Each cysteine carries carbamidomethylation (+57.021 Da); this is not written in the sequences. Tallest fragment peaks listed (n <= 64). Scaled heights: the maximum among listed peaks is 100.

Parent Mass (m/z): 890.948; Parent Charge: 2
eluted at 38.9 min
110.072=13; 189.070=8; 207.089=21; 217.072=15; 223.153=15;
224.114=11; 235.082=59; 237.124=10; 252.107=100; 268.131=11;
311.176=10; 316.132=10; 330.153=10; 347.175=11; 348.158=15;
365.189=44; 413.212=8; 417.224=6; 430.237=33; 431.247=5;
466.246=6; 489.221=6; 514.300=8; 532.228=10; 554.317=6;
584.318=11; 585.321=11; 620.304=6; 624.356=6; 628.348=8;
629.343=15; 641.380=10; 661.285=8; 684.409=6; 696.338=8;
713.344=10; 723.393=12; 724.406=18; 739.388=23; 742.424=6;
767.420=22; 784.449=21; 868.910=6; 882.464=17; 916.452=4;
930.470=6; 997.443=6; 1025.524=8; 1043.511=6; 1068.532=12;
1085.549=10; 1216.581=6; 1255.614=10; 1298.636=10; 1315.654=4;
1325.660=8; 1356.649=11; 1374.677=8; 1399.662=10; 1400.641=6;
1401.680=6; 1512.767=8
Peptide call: NHITTEWDTPRPSAR (confidence 90%)
Monoisotopic mass: 1779.8652 Da | Share of listed intensity explained: 51% | Observed mass: 1779.881 Da
Peaks accounted for:
110.072=13 (imm(H)); 189.070=8 (unassigned); 207.089=21 (unassigned); 217.072=15 (unassigned); 223.153=15 (unassigned);
224.114=11 (a2); 235.082=59 (b2-17); 237.124=10 (unassigned); 252.107=100 (b2); 268.131=11 (unassigned);
311.176=10 (unassigned); 316.132=10 (int EW); 330.153=10 (unassigned); 347.175=11 (unassigned); 348.158=15 (unassigned);
365.189=44 (b3); 413.212=8 (y4-17); 417.224=6 (unassigned); 430.237=33 (y4); 431.247=5 (unassigned);
466.246=6 (b4); 489.221=6 (unassigned); 514.300=8 (unassigned); 532.228=10 (unassigned); 554.317=6 (unassigned);
584.318=11 (unassigned); 585.321=11 (unassigned); 620.304=6 (unassigned); 624.356=6 (unassigned); 628.348=8 (unassigned);
629.343=15 (unassigned); 641.380=10 (unassigned); 661.285=8 (unassigned); 684.409=6 (unassigned); 696.338=8 (b6);
713.344=10 (unassigned); 723.393=12 (unassigned); 724.406=18 (unassigned); 739.388=23 (unassigned); 742.424=6 (unassigned);
767.420=22 (y7-17); 784.449=21 (y7); 868.910=6 (unassigned); 882.464=17 (y8-17); 916.452=4 (unassigned);
930.470=6 (unassigned); 997.443=6 (b8); 1025.524=8 (unassigned); 1043.511=6 (unassigned); 1068.532=12 (y9-17);
1085.549=10 (y9); 1216.581=6 (unassigned); 1255.614=10 (unassigned); 1298.636=10 (y11-17); 1315.654=4 (y11);
1325.660=8 (unassigned); 1356.649=11 (unassigned); 1374.677=8 (unassigned); 1399.662=10 (y12-17); 1400.641=6 (unassigned);
1401.680=6 (unassigned); 1512.767=8 (y13-17)

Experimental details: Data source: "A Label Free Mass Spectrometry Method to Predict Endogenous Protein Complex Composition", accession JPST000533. The biological source of the sample is Arabidopsis thaliana. Enzyme used for proteolysis: trypsin.